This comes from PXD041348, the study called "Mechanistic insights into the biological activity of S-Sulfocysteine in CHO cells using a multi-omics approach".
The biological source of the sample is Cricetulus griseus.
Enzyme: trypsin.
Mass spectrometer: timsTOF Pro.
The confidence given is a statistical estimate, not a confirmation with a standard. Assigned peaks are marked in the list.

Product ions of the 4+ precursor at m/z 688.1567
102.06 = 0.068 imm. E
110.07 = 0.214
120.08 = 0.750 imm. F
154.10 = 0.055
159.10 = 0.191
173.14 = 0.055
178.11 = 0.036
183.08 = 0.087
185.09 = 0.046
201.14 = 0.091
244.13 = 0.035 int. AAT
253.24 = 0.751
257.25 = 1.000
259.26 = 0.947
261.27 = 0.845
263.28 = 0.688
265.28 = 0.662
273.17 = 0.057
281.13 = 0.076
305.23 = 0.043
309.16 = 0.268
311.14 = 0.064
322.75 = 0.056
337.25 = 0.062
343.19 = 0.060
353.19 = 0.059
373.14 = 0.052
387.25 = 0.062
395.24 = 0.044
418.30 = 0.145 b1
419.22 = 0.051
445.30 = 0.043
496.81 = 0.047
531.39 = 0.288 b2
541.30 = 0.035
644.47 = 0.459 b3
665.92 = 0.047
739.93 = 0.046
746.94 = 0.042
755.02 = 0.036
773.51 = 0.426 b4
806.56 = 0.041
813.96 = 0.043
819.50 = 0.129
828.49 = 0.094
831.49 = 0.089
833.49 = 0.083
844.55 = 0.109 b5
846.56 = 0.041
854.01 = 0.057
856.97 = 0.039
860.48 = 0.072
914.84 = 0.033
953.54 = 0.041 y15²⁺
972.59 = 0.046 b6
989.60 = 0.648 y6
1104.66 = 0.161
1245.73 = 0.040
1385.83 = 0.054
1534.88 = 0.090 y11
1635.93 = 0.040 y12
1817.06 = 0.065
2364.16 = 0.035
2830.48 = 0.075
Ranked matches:
1) (tmtpro)-LLLEAQAATGFLLDPVK(tmtpro)GER [almost certain]
Modifications: a TMTpro tag on the N-terminus and a TMTpro tag on K17 | Calculated monoisotopic mass: 2748.6035 Da | Backbone bonds with an ion: 9 of 19 | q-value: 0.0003